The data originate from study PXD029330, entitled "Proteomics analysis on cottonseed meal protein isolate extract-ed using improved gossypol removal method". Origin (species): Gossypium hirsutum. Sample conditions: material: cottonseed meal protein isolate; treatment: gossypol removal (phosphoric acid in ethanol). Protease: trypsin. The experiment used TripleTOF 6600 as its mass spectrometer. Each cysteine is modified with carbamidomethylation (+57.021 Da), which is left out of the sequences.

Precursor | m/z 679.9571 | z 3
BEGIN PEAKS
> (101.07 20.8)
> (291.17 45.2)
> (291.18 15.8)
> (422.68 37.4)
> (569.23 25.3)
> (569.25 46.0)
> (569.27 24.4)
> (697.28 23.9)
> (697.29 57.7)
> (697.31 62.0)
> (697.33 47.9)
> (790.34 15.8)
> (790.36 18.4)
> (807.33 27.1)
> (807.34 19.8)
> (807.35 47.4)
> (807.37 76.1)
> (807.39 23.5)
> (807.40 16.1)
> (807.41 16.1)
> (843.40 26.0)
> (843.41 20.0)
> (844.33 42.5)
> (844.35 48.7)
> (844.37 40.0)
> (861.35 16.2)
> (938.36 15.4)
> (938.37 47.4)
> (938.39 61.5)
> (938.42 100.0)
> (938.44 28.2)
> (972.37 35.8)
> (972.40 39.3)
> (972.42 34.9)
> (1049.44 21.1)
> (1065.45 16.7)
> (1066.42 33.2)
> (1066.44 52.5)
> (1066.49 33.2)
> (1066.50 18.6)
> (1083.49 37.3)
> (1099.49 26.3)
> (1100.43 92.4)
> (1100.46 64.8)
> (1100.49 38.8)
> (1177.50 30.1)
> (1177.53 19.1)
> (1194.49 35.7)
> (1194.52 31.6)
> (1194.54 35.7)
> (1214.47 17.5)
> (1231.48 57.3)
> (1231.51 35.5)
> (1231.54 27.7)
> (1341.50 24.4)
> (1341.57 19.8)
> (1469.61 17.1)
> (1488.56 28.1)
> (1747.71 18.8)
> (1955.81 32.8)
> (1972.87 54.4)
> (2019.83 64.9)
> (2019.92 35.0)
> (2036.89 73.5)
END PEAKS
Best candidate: HATMQQM[+15.9949]QQMQEQMGSK [0.90]
Modifications: oxidation on M7
Elemental formula: C79H132N26O29S4
Precursor error: -2.0 ppm
Matched intensity: 34%
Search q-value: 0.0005
Protein's organism: Gossypium hirsutum
Labelled peaks:
101.07,imm(Q)
291.17,y(3)
422.68,b(7)^2
569.25,b(5)
697.31,b(6)
790.34,y(7)-NH3
807.37,y(7)
844.35,b(7)
938.42,y(8)
972.40,b(8)
1049.44,y(9)-NH3
1066.49,y(9)
1100.46,b(9)
1177.50,y(10)-NH3
1194.52,y(10)
1214.47,b(10)-NH3
1231.51,b(10)
1341.57,y(11)
1469.61,y(12)
1747.71,b(14)